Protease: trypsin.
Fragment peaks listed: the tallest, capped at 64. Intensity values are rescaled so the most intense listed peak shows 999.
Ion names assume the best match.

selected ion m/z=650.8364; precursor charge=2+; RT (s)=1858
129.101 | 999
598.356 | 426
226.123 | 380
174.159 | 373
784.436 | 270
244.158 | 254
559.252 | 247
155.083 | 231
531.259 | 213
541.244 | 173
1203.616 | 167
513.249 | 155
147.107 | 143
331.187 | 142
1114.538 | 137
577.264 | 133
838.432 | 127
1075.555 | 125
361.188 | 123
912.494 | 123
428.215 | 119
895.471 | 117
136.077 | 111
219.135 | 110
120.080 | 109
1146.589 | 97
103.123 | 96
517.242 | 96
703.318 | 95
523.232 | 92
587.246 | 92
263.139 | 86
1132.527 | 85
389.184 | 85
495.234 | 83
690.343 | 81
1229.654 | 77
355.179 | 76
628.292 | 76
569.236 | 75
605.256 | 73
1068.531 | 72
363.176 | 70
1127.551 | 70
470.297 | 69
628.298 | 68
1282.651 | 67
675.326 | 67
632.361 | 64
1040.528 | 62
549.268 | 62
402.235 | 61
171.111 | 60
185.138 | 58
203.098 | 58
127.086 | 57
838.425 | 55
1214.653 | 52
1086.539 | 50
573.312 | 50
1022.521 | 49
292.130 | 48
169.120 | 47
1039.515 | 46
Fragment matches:
a2	127.086
y1-H2O	129.101
imm. Y	136.077
b2	155.083
b3	226.123
int. GAY	292.130
a4	361.188
b4	389.184
y4	402.235
b5	517.242
y6	598.356
a6	675.326
b6	703.318
y7	784.436
y8-NH3	895.471
y8	912.494
b10-H2O	1039.515
y9	1075.555
y10	1146.589
y11	1203.616
Suggested sequence: PGAYQWPVASPK
Reliability: very high
Chemical formula: C62H89N15O16; Precursor mass error: -2.2 ppm; Share of listed intensity explained: 45%; Bond coverage: 7 of 11; Neutral mass: 1299.658 Da